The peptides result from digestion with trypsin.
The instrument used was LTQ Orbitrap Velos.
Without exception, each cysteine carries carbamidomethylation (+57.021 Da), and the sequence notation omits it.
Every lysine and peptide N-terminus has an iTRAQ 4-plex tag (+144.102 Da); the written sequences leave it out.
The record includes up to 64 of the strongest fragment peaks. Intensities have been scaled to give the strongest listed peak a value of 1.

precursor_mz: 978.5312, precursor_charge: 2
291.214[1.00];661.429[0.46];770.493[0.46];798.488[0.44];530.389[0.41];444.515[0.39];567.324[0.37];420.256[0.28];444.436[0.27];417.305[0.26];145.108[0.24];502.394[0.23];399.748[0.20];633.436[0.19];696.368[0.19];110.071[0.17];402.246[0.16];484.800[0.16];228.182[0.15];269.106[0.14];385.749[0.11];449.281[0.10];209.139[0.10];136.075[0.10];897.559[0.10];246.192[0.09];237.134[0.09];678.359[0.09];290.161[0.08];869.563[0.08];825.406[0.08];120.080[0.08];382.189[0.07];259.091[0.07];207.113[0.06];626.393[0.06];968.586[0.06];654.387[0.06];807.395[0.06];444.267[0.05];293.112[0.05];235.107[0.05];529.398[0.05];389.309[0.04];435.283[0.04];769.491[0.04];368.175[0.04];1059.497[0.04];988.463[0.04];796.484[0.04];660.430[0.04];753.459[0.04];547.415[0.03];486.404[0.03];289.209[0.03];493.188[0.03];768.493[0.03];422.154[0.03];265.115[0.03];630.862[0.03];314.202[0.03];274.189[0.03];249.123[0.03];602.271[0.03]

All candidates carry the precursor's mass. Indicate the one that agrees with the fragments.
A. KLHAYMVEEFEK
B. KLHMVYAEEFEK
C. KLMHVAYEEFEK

C (KLMHVAYEEFEK). Totals of matched b and y ions: 8 for A, 11 for B and 13 for C.

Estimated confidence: 0.99
Assigned peaks:
m/z 291.214: y1+
m/z 420.256: y2+
m/z 567.324: y3+
m/z 696.368: y4+
m/z 825.406: y5+
m/z 988.463: y6+
m/z 417.305: b1+
m/z 530.389: b2+
m/z 661.429: b3+
m/z 798.488: b4+
m/z 897.559: b5+
m/z 968.586: b6+
m/z 484.800: b6++
m/z 274.189: y1-NH3+
m/z 402.246: y2-H2O+
m/z 678.359: y4-H2O+
m/z 807.395: y5-H2O+
m/z 389.309: a1+
m/z 502.394: a2+
m/z 633.436: a3+
m/z 770.493: a4+
m/z 869.563: a5+
m/z 207.113: AY-CO internal
m/z 209.139: HV-CO internal
m/z 235.107: AY internal
m/z 237.134: HV internal
m/z 259.091: EE internal
m/z 265.115: YE-CO internal
m/z 269.106: MH internal
m/z 293.112: YE internal
m/z 368.175: MHV internal
m/z 382.189: LMH internal
m/z 422.154: YEE internal
m/z 493.188: AYEE internal
m/z 110.071: imm(H)
m/z 120.080: imm(F)
m/z 136.075: imm(Y)
m/z 145.108: cleaved tag